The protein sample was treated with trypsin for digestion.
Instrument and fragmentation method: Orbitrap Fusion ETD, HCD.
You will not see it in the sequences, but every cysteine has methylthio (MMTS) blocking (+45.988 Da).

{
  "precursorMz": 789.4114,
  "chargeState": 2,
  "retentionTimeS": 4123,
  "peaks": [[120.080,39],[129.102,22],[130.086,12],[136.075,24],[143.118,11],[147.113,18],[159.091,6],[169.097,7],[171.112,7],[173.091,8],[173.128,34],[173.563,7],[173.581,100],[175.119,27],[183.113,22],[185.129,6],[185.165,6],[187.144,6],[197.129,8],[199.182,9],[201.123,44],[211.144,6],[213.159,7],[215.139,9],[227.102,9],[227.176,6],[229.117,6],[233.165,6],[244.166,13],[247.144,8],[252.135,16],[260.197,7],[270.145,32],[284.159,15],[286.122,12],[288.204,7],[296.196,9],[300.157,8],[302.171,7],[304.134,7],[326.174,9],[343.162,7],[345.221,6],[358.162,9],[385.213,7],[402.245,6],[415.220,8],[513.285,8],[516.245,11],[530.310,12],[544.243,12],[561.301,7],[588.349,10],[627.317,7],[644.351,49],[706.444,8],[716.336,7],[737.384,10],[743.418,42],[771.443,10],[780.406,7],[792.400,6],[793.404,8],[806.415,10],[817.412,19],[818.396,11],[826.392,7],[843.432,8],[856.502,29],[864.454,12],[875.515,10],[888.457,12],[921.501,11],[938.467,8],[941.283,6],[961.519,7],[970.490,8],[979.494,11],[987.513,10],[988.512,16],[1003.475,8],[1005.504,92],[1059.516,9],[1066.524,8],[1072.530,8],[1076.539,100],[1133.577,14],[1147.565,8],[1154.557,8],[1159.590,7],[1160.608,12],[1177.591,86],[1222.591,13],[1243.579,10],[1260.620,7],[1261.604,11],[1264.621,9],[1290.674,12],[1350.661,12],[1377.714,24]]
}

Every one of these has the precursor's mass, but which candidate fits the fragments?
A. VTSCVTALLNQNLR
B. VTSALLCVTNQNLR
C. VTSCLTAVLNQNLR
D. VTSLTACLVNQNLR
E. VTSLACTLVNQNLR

Candidate D, VTSLTACLVNQNLR.

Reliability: very strong, 99%
Fragment annotation:
173.091: internal-TA
173.128: a2
175.119: y1
183.113: b2-H2O
185.165: internal-LV-CO
187.144: internal-LT-CO
197.129: internal-LT-H2O
201.123: b2
213.159: internal-LV
215.139: internal-LT
270.145: b3-H2O
288.204: y2
302.171: internal-TSL
402.245: y3
513.285: y4-NH3
530.310: y4
627.317: y5-NH3
644.351: y5
743.418: y6
780.406: parent-H2O++
856.502: y7
1005.504: y8
1059.516: y9-NH3
1076.539: y9
1159.590: y10-H2O
1177.591: y10
1290.674: y11
1377.714: y12